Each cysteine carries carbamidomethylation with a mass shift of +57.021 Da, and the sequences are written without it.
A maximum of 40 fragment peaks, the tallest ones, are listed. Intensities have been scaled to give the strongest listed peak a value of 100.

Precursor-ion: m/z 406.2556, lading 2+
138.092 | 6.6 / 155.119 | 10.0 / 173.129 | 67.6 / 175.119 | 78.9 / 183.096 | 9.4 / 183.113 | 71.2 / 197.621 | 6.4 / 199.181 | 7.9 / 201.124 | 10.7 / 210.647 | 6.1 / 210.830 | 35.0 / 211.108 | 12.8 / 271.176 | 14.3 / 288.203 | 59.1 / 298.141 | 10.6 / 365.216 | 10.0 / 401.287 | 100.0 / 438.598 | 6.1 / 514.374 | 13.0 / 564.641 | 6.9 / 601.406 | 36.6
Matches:
* [Gln->pyro-Glu]-QVSLLLR, 99%
Calculated mass: 810.4963 Da
Precursor error: +0.4 ppm
Explained intensity: 82%
Bonds covered: 5 of 6
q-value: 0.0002
Species: Cupriavidus necator
Precursor neutral mass: 810.497 Da
Explained peaks:
SL-28 internal: 173.129
y1: 175.119
a2: 183.113
SL internal: 201.124
b2: 211.108
y2-17: 271.176
y2: 288.203
b3: 298.141
y3: 401.287
y4: 514.374
y5: 601.406

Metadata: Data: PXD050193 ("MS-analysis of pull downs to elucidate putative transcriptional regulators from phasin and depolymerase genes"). The biological source of the sample is Cupriavidus necator H16. The sample: strain: Re2058/pCB113 (derived from H16); material: promoter pull-down eluate from crude protein extract; medium: mineral salts medium with canola oil and urea; treatment: promoter DNA pull-down. Digestion of the proteins employed trypsin. MS/MS acquired on Q Exactive HF. Where isotope peaks gave a fragment's charge, it was converted to its singly charged m/z.